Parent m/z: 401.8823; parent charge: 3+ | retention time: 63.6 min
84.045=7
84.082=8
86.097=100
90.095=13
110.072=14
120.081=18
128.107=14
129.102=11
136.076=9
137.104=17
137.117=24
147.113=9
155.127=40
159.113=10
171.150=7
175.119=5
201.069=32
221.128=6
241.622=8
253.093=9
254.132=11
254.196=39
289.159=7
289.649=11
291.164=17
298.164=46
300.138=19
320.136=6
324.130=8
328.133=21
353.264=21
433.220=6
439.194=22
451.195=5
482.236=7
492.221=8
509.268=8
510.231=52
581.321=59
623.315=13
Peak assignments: imm. L/I at 86.10 | imm. H at 110.07 | y1-H2O at 137.12 | y1 at 155.13 | a2 at 159.11 | internal HD at 253.09 | y2 at 254.20 | y4++ at 291.16 | internal C(nem)V-CO at 300.14 | internal HDA at 324.13 | internal C(nem)V at 328.13 | y3 at 353.26 | b4 at 439.19 | a5 at 482.24 | b5-H2O at 492.22 | y8++ at 509.27 | b5 at 510.23 | y4 at 581.32 | b6 at 623.32
Shortlist:
#1 SVHDALC(nem)VVK(+8) | 99%
PTMs: N-ethylmaleimide on C7 and a heavy SILAC label on K10
Elemental formula: C46[13C]6H86N12[15N]2O16S
Share of listed intensity explained: 66%
Species: Drosophila melanogaster
Observed mass: 1202.625 Da

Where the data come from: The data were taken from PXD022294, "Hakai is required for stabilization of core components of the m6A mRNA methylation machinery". The sample under study is from Drosophila melanogaster. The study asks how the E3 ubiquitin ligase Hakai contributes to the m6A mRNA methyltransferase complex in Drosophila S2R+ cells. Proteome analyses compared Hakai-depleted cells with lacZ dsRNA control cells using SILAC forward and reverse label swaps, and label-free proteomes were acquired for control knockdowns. Recorded for this sample: strain: S2R+; material: cells; silac mix: Hakai knockdown (heavy) vs lacZ control knockdown (light), forward. Protease: trypsin. Data were collected with HCD fragmentation on Q Exactive Plus.